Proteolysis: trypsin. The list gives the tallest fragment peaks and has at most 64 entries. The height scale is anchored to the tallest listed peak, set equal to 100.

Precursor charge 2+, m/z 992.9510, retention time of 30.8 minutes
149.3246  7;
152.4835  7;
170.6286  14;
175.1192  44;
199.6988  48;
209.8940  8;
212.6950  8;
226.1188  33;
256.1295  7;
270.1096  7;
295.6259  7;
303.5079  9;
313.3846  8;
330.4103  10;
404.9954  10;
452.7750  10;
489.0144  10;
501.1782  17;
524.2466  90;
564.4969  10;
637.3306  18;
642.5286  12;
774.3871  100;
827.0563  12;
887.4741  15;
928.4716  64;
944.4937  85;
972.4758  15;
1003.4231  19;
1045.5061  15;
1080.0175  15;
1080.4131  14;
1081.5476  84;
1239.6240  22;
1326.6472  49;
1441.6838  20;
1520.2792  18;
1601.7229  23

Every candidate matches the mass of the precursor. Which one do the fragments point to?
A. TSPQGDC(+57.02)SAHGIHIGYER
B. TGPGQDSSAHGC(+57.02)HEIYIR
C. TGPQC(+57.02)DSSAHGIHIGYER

C fits best. For the b and y ions, the match counts are 8 for A, 2 for B and 12 for C.

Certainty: very strong, 99%
Annotated peaks:
175.12 y1 +R
524.25 y4 +GYE
637.33 y5 +I
774.39 y6 +H
887.47 y7 +I
944.49 y8 +G
1081.55 y9 +H
1239.62 y11 +SA
1326.65 y12 +S
1441.68 y13 +D
1601.72 y14 +C(+57.02)
256.13 b3 +TGP
1080.41 b11-H2O
226.12 internal PQ
501.18 internal PQC(+57.02)D